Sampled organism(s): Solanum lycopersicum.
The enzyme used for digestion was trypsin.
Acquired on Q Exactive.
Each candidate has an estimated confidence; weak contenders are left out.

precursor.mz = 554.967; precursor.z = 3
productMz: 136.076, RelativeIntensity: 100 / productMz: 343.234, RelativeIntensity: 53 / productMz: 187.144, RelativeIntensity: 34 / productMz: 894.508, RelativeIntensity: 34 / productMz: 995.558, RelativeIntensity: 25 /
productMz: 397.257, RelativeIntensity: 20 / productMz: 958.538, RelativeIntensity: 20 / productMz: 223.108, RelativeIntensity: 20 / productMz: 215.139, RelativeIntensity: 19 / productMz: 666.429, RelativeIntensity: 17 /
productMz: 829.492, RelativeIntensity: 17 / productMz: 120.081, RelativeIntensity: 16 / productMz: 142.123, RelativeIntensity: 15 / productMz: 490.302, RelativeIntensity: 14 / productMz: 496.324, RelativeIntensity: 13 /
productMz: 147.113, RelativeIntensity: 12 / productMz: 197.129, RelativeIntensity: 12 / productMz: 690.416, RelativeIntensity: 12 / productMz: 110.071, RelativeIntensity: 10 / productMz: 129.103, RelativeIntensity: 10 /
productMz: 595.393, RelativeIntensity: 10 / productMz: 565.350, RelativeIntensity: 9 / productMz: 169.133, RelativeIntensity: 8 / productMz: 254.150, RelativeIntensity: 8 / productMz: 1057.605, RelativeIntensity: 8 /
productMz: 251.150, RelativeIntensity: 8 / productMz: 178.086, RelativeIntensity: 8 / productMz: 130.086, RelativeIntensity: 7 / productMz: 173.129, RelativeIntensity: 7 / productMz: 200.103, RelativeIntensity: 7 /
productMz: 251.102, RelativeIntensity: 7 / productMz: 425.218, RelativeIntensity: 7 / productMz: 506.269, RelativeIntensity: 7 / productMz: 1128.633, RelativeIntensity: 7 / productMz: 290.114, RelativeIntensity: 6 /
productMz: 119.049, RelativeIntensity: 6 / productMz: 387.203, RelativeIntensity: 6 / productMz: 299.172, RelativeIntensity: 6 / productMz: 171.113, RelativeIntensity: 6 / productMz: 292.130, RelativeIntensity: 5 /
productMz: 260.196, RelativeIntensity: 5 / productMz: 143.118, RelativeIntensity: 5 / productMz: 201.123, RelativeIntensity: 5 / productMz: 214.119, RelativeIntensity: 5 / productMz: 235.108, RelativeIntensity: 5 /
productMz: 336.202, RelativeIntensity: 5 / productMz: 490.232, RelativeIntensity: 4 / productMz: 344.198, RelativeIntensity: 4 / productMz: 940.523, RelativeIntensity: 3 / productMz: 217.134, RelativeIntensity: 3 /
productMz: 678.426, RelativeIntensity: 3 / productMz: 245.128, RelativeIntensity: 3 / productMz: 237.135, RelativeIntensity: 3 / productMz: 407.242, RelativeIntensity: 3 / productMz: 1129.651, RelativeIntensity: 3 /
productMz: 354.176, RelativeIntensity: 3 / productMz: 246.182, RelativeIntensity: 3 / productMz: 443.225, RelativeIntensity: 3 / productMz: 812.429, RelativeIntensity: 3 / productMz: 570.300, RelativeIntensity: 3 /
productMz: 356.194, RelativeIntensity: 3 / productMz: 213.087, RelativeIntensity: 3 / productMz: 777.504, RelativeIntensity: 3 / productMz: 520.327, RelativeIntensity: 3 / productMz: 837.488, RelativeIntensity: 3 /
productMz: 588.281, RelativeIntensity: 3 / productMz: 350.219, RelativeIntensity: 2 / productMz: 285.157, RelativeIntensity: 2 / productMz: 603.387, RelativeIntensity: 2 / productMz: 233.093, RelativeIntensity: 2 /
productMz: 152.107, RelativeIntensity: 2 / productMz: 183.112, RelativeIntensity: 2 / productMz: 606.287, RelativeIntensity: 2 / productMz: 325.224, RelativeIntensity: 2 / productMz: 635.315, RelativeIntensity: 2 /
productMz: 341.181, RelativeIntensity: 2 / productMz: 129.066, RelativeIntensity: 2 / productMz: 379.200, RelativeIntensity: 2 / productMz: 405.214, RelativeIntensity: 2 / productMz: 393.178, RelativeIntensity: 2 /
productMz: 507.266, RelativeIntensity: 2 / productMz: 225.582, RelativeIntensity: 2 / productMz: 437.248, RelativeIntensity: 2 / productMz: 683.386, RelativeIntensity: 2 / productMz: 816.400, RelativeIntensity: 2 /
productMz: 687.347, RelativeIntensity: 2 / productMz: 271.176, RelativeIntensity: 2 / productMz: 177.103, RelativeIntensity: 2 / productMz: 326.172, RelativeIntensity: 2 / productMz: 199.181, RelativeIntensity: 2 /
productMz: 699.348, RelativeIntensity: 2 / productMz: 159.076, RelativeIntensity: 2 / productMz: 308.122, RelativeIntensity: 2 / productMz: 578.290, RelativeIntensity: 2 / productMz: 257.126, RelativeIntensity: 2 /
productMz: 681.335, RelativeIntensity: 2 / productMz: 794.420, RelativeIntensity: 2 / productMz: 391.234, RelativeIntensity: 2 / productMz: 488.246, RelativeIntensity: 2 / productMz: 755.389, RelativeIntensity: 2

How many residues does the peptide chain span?
16 residues in total.

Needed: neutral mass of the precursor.
Result 1661.879 Da; calc: (m/z − 1.00728) × 3.

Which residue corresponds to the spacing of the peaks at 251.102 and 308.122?
The gap is 57.020, which matches glycine (G), residue mass 57.021.

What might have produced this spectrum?
YSGVGAAVEYAVVHLK
How sure: high, 99%

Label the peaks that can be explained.
147.113 y1
260.196 y2
397.257 y3
496.324 y4
595.393 y5
666.429 y6
829.492 y7
958.538 y8
1057.605 y9
1128.633 y10
251.102 b2
308.122 b3
606.287 b7
129.103 y1-H2O
130.086 y1-NH3
940.523 y8-H2O
233.093 b2-H2O
290.114 b3-H2O
588.281 b7-H2O
687.347 b8-H2O
223.108 a2
578.290 a7
200.103 internal GAA
214.119 internal GVG
285.157 internal GVGA
299.172 internal VGAA
336.202 internal VVH
350.219 internal VHL
407.242 internal AVVH
110.071 imm H
136.076 imm Y